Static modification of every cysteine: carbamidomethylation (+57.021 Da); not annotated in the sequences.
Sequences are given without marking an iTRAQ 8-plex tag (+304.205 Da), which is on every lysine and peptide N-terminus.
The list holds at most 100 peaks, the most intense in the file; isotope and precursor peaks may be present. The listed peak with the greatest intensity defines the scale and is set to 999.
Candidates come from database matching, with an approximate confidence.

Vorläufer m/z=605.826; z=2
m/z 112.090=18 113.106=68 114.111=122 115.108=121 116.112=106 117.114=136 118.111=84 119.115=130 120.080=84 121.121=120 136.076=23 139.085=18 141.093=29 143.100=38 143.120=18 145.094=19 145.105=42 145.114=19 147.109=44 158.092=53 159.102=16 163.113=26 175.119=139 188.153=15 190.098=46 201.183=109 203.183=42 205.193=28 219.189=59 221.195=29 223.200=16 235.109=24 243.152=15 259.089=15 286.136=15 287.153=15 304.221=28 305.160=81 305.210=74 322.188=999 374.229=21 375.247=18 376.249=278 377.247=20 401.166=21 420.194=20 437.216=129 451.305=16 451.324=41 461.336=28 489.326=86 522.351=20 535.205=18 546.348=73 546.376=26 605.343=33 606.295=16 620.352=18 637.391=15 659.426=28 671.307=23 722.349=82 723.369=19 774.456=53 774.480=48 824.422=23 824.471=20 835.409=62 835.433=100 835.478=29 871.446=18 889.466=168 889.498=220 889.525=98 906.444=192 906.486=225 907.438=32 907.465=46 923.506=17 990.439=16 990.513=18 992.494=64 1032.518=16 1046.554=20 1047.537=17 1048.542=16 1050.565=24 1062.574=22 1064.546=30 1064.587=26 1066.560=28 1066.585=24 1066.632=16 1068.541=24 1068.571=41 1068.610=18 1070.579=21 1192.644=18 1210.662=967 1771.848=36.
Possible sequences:
  ALGIDDFR - 0.99
Molecular formula: C47[13C]7H87N14[15N]O16
Monoisotopic mass: 1209.6660 Da
Explained intensity: 63%
Bond coverage: 7 of 7
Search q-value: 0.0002
Measured neutral mass: 1209.637 Da
Ions assigned: 113.106 = reporter ion, 114.111 = reporter ion, 115.108 = reporter ion, 116.112 = reporter ion, 117.114 = reporter ion, 118.111 = reporter ion, 119.115 = reporter ion, 121.121 = reporter ion, 158.092 = y1-NH3, 175.119 = y1, 286.136 = internal GID, 305.160 = y2-NH3, 305.210 = whole tag, 322.188 = y2, 376.249 = b1, 377.247 = b1+i, 401.166 = internal GIDD, 420.194 = y3-NH3, 437.216 = y3, 461.336 = a2, 489.326 = b2, 535.205 = y4-NH3, 546.348 = b3, 659.426 = b4, 722.349 = y6, 774.456 = b5, 835.433 = y7, 889.498 = b6, 1210.662 = precursor

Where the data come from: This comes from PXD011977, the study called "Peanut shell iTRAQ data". This one is from Arachis hypogaea. Sample conditions: run type: fraction series; material: shell; extract: high-pH reversed-phase peptide fraction; itraq channels: mixed treatment conditions. The proteins had been digested by trypsin. Measured on TripleTOF 5600.